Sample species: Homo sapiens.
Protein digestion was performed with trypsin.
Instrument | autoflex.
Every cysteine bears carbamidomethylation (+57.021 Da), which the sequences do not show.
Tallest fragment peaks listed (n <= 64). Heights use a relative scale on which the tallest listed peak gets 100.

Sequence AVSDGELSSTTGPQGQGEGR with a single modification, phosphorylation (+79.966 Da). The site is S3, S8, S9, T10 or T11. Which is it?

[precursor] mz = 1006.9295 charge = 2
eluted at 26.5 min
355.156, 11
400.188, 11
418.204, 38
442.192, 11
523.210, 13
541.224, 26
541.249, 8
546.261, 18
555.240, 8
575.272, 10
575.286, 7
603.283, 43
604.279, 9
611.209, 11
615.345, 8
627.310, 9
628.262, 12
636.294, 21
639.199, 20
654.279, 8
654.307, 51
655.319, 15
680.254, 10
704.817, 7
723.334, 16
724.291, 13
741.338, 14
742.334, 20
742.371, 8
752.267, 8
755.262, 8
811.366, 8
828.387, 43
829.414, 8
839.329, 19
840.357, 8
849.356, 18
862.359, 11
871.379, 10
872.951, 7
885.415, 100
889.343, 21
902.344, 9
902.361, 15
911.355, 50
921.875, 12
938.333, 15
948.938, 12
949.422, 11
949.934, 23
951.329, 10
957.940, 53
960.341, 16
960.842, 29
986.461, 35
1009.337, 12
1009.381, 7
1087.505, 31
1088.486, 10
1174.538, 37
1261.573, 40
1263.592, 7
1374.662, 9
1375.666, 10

The modification resides on S3; written in full, AVS[Phospho]DGELSSTTGPQGQGEGR. The observation of b(6) at 639.199, y(13) at 1261.573 and y(14) at 1374.662 is consistent with S3 and inconsistent with S8. ion(s): b(6) at 639.199, y(12) at 1174.538 and y(13) at 1261.573 | fits: S3 | does not fit: S9. Supporting ion data: b(6) at 639.199, y(12) at 1174.538 and y(13) at 1261.573. Fit: S3, not T10.

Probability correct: 0.99
Assignments: y(9) = 885.42; parent-H3PO4 2+ = 957.94; b(7)-H3PO4 = 654.31; y(8) = 828.39; y(6) = 603.28; y(13) = 1261.57; y(4) = 418.20; y(12) = 1174.54; y(10) = 986.46; y(11) = 1087.51; b(6)-H3PO4 = 541.22; b(6) = 639.20; y(5) = 546.26; b(8)-H3PO4 = 741.34; y(18) 2+ = 921.88; y(4)-H2O = 400.19; a(6) = 611.21; b(4)-H3PO4 = 355.16; y(14) M+1 = 1375.67; y(14) = 1374.66; y(8)-NH3 = 811.37; b(10)-H2O = 1009.38